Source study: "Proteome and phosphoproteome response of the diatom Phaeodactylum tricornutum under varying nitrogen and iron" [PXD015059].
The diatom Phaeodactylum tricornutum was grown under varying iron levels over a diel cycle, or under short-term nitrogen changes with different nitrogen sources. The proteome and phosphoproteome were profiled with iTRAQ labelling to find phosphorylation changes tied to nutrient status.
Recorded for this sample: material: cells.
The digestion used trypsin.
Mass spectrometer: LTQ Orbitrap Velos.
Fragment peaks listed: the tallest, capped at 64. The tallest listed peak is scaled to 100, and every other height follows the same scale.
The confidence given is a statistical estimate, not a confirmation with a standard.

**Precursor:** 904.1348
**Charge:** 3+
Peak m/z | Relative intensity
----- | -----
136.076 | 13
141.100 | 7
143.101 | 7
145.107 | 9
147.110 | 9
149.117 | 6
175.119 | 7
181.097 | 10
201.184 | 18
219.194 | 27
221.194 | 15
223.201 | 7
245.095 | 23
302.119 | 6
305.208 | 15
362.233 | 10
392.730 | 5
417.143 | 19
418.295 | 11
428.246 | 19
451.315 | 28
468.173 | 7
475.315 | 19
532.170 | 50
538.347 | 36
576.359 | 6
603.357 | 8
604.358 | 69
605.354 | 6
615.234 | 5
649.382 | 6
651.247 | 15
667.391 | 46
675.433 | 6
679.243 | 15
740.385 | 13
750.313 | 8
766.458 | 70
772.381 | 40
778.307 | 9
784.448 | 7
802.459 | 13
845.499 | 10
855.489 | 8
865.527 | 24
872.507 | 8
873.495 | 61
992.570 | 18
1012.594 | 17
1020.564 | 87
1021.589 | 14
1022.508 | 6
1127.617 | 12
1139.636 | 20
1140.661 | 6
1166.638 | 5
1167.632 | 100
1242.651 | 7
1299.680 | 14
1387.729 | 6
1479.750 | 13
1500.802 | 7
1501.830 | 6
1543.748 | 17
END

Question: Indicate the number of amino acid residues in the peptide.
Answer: It has 19 residues.

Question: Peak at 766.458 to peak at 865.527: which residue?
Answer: Subtraction gives 99.069, which matches the residue mass of valine (V) (99.068).

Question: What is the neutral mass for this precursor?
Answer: (m/z − 1.00728) × 3 = 2709.383 Da.

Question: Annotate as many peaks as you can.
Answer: 451.315 y(1) +K[iTRAQ8plex], 538.347 y(2) +S, 667.391 y(3) +E, 766.458 y(4) +V, 865.527 y(5) +V, 1012.594 y(6) +F, 1127.617 y(7) +D, 1242.651 y(8) +D, 1299.680 y(9) +G, 1543.748 y(11) +PM[Oxidation], 772.381 y(11)^2+, 362.233 b(1) +[iTRAQ8plex]-G, 475.315 b(2) +L, 604.358 b(3) +E, 802.459 b(5) +PT, 873.495 b(6) +A, 1020.564 b(7) +F, 1167.632 b(8) +F, 649.382 y(3)-H2O, 1479.750 y(11)-CH4SO, 740.385 y(11)-CH4SO^2+, 784.448 b(5)-H2O, 855.489 b(6)-H2O, 576.359 a(3), 845.499 a(6), 992.570 a(7), 1139.636 a(8), 245.095 internal PM[Oxidation], 417.143 internal PM[Oxidation]GD, 532.170 internal PM[Oxidation]GDD

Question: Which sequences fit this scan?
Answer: [iTRAQ8plex]-GLEPTAFFPM[Oxidation]GDDFVVESK[iTRAQ8plex] [very high]

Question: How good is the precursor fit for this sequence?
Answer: We calculate m/z 904.1347, so the error is +0.2 ppm.

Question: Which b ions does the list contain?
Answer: b1, b2, b3, b5, b6, b7 and b8.

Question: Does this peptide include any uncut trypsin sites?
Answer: It has none.

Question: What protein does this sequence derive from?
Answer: Uncharacterized protein (PTTT1_LOCUS10721, A0A8J9S277), residues 119 to 137.